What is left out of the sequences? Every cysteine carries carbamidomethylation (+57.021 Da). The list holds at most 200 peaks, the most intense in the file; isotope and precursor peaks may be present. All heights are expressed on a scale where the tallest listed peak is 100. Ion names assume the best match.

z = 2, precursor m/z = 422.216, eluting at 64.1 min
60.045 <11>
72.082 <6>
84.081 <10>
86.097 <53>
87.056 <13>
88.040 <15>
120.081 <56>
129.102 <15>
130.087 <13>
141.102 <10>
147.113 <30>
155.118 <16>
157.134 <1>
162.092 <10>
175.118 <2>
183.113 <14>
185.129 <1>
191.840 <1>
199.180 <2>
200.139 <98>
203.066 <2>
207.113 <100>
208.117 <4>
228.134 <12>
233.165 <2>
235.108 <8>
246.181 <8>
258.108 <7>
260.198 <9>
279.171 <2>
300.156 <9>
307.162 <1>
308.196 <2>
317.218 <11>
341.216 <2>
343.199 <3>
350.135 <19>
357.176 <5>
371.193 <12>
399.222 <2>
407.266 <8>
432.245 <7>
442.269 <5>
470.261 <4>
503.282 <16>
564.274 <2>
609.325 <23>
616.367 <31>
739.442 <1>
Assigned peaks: 147.113 (y1), 260.198 (y2), 407.266 (y3), 609.325 (y5), 235.108 (b2), 129.102 (y1-H2O), 130.087 (y1-NH3), 60.045 (a1), 207.113 (a2), 203.066 (internal SD), 350.135 (internal FSD), 84.081 (imm K-NH3), 86.097 (imm L/I), 88.040 (imm D), 120.081 (imm F), 208.117 (a2 13C)
Sequence: SFSDFLK (prob. 95%)
Formula: C40H58N8O12 | Share of listed intensity explained: 54% | Bond coverage: 4 of 6 | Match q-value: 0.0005 | Neutral mass: 842.417 Da

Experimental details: The sample originates from Microbacterium sp. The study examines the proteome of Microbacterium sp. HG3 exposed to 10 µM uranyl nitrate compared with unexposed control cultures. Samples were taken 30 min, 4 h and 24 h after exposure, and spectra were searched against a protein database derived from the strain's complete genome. The sample: strain: HG3. Enzyme used for proteolysis: trypsin. Note that the instrument was Q Exactive HF.